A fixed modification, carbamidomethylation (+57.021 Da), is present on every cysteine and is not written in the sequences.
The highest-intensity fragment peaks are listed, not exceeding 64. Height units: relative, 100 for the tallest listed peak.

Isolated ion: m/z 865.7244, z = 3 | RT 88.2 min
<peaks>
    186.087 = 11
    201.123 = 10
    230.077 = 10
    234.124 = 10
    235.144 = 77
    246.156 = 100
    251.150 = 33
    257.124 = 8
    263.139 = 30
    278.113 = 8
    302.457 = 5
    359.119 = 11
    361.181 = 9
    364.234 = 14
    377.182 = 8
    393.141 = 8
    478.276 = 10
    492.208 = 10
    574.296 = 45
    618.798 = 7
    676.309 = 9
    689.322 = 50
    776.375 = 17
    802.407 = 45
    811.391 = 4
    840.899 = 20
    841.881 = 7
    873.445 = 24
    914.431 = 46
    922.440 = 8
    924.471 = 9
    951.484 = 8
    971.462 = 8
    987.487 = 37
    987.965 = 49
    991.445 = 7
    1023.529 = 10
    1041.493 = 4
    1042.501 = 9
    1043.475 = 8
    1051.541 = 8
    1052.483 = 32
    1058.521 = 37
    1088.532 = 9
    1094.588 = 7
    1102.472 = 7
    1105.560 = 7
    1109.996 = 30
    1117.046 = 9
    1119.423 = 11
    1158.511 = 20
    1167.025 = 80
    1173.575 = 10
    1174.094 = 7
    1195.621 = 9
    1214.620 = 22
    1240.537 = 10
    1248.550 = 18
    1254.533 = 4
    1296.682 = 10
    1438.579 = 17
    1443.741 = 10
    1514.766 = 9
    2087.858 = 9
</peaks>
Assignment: VYNDEFFESLDGVANALDNVDAR, carrying a sodium ion in place of a proton (+21.982 Da) at an undetermined site
Posterior probability: 0.90
Not ruled out: none found
Protein's organism: Nasonia vitripennis
Neutral mass: 2594.151 Da
Annotation: y2 246.156, y21++ 1167.025, a2 235.144, y6 689.322, y18++ 987.965, y17++ 914.431, y7 802.407, y5 574.296, y10 1058.521, y9 987.487, y19++ 1052.483, y20++ 1109.996, b2 263.139, y8 873.445, y12 1214.620, y21-NH3++ 1158.511, y16++ 840.899, y22++ 1248.550, b12 1438.579, y15++ 776.375, int. AN 186.087, int. NDE 359.119, b4 492.208, int. SL 201.123, int. ND 230.077, y13++ 676.309, y3 361.181, int. YN 278.113, y19-H2O++ 1043.475, b3 377.182, int. ANA 257.124, int. YND 393.141, y10-NH3 1041.493

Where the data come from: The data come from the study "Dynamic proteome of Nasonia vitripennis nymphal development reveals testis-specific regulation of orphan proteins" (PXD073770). Organism of origin: Nasonia vitripennis. Cleavage enzyme: trypsin. MS instrument: Q Exactive HF.